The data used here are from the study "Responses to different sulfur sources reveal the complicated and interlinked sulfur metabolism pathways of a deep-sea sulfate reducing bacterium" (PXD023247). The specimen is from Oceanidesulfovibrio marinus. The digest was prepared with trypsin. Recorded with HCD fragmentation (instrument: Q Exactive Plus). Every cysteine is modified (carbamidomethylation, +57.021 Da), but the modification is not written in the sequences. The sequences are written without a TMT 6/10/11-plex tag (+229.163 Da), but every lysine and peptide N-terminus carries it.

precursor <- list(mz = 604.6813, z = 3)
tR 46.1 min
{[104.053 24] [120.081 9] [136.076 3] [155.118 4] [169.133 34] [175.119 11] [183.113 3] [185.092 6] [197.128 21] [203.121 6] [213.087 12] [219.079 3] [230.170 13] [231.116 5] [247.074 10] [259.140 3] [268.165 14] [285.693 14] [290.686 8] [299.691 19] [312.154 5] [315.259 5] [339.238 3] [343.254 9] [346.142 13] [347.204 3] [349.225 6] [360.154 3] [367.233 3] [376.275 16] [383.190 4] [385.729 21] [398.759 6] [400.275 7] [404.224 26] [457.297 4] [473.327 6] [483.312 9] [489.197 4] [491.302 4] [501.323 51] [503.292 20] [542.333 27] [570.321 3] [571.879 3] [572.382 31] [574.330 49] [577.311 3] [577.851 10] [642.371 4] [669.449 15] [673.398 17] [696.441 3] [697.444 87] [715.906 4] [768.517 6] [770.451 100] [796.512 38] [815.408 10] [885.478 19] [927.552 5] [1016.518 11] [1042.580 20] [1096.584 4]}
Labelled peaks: y8 at 770.45; b5 at 697.44; b3 at 501.32; y6 at 574.33; b6 at 796.51; int(PV-CO) at 169.13; y4 at 404.22; Imm-M at 104.05; y8²⁺ at 385.73; int(PV) at 197.13; b8 at 1042.58; y5 at 503.29; y9 at 885.48; y7 at 673.40; a5 at 669.45; int(PVA) at 268.17; tag ion at 230.17; int(VMD) at 346.14; int(DP) at 213.09; y10 at 1016.52; y1 at 175.12; int(MD) at 247.07; b3-H2O at 483.31; b1 at 343.25; b2 at 400.28; int(VM-CO) at 203.12; a6 at 768.52; a3 at 473.33; int(DP-CO) at 185.09; b7 at 927.55; int(DPV) at 312.15; int(VM) at 231.12; a1 at 315.26; int(DPVA) at 383.19; int(PVAV) at 367.23; int(MD-CO) at 219.08; y3 at 347.20; y2-NH3 at 259.14
Matches:
* LGTPVVMDPVAVGATR	very strong
Mods: only the fixed ones
Chemical formula: C77[13C]4H139N20[15N]O23S
Intensity explained: 77%
Cleavages seen: 13 of 15
Protein match: Hydroxyethylthiazole kinase (thiM, A0ABX6NDC2)
Protein positions: 89-104
Organism: Oceanidesulfovibrio marinus
Measured neutral mass: 1811.022 Da
Residues whose order the peaks leave open: P4-V5, A14-T15